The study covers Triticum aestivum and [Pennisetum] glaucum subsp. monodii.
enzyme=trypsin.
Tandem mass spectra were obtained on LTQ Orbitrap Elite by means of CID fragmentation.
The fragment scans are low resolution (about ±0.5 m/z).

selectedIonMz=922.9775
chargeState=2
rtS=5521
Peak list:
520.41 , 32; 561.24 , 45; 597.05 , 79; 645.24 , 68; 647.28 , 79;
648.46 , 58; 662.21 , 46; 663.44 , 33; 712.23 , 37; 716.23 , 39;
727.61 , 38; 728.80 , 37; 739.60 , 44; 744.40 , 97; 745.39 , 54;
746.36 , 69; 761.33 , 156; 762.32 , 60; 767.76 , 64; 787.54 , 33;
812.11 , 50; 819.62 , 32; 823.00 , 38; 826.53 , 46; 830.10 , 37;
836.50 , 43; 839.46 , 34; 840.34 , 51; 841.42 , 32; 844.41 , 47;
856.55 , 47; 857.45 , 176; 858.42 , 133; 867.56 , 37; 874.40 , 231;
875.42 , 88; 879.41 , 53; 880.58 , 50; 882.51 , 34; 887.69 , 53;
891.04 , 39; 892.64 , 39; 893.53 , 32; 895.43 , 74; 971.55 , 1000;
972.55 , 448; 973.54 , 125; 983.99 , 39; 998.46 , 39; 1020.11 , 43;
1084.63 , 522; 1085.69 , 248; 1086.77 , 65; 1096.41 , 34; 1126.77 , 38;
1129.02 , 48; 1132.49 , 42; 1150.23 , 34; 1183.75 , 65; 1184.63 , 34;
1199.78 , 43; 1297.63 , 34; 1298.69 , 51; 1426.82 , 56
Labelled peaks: y5 = 647.28 | y6 +V = 746.36 | y8 +PQ = 971.55 | y9 +L = 1084.63 | y10 +V = 1183.75 | y11 +N = 1297.63 | y12 +E = 1426.82 | b6 = 662.21 | b7 +V = 761.33 | b6-17 = 645.24 | b7-17 = 744.40 | b8-17 or y7-17 = 857.45 | y7 or b8 = 874.40 | b7-17 isotope = 745.39 | b7 isotope = 762.32 | y8 isotope = 972.55 | y9 isotope = 1085.69 | y10 isotope = 1184.63
Interpretation: AEAFENVLPQVETLER
Reliability: confident, 99%
PTMs: none
Formula: C81H129N21O28
Calculated monoisotopic mass: 1843.9316 Da
Error: +4.8 ppm
Share of listed intensity explained: 61%
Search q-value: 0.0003